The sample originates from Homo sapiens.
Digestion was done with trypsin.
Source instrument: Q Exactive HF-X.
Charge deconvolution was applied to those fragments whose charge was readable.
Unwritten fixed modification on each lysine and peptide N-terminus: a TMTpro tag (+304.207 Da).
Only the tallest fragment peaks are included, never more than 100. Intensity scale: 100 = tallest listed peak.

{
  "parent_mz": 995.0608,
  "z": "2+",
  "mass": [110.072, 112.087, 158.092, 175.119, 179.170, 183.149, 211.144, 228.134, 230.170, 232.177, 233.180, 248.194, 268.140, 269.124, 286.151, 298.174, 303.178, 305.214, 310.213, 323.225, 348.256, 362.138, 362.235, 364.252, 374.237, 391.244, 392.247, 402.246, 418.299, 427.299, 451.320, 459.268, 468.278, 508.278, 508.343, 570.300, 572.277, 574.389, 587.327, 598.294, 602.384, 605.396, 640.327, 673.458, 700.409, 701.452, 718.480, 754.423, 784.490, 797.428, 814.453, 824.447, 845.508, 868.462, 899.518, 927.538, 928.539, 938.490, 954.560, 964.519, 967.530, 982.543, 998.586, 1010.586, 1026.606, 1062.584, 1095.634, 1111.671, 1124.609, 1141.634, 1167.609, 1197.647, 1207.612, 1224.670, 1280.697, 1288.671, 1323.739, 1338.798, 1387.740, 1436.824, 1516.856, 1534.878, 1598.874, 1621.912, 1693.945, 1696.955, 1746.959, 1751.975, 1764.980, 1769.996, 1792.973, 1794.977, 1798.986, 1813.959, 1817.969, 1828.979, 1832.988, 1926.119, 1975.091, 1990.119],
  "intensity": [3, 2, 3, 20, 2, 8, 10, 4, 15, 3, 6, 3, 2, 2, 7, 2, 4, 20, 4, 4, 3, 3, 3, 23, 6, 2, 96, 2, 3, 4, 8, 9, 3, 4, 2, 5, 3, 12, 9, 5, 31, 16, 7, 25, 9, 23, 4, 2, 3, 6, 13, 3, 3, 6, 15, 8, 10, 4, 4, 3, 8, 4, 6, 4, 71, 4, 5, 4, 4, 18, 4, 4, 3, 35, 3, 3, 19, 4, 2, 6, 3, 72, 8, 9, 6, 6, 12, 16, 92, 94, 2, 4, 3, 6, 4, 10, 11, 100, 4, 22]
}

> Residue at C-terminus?
R (arginine).

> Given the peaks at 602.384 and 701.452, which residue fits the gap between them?
With a residue mass of 99.068, valine (V) matches the gap of 99.068.

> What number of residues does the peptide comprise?
Residues: 15.

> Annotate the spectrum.
immonium R-NH3 at 112.087; y1-NH3 at 158.092; y1 at 175.119; y2-NH3 at 286.151; y2 at 303.178; whole tag at 305.214; internal-PLV at 310.213; internal-VM(+15.99)D at 362.138; a1 at 364.252; b1 at 392.247; y3 at 402.246; y4 at 459.268; y5-NH3 at 570.300; internal-PLVM(+15.99)D at 572.277; a3 at 574.389; y5 at 587.327; b3 at 602.384; a4 at 673.458; y6 at 700.409; b4 at 701.452; b5-CH4SO at 784.490; y7-NH3 at 797.428; y7 at 814.453; b6-CH4SO at 899.518; y8 at 927.538; y8 M+1 at 928.539; b7-CH4SO at 998.586; y9 at 1026.606; b7 at 1062.584; b8-CH4SO at 1111.671; y10-NH3 at 1124.609; y10 at 1141.634; y11-CH4SO at 1224.670; y11 at 1288.671; y12-CH4SO at 1323.739; b10-CH4SO at 1338.798; y12 at 1387.740; y13-CH4SO at 1436.824

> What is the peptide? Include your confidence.
SPLVM(+15.99)DVLNIQGVQR
Match confidence: 99%
Other possibilities: none close

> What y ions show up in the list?
y1, y2, y3, y4, y5, y6, y7, y8, y9, y10, y11 and y12.